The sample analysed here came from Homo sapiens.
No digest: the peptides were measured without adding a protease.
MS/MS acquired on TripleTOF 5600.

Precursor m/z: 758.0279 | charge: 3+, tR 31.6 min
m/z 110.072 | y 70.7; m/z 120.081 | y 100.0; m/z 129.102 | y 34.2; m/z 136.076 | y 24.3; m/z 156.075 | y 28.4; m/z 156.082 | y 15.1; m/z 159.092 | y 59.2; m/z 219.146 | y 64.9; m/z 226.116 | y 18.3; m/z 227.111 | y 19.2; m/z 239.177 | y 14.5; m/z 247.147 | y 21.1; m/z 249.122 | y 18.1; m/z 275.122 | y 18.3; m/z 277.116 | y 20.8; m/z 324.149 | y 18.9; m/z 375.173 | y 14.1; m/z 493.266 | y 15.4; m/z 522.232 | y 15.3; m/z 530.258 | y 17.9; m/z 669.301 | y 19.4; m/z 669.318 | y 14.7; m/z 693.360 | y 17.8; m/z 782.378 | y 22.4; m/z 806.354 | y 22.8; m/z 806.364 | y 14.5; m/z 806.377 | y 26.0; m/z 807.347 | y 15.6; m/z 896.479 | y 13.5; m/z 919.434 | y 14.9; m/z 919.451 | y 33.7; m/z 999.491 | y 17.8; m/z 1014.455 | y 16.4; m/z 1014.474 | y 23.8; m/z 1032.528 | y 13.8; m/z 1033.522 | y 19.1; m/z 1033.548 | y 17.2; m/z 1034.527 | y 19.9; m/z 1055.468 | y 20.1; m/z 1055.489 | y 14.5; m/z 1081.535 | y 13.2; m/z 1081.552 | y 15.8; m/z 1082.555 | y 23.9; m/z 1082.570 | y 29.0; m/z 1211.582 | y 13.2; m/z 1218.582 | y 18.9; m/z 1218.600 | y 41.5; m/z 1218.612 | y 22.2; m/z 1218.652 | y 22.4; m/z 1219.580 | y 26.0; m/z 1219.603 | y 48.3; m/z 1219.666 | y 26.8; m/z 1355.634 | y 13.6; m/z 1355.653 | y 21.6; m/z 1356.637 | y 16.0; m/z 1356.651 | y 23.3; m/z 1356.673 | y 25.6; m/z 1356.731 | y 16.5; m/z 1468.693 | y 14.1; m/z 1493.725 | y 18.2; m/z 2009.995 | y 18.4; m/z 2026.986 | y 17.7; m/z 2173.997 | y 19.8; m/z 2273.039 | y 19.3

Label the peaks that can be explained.
156.075: y1; 530.258: y4; 806.364: y6; 919.451: y7; 1032.528: y8; 1218.612: y9; 1355.653: y10; 247.147: b2; 669.318: y10-H2O++; 219.146: a2; 110.072: H immonium; 120.081: F immonium; 159.092: W immonium; 1033.548: y8 M+1; 1356.637: y10 M+1; 1356.651: y10 M+1; 1356.673: y10 M+1

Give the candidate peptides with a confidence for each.
VFESWMHHWLLFEMSRH
Probability: 99%

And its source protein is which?
HLA class II histocompatibility antigen gamma chain (CD74, P04233), residues 180 to 196.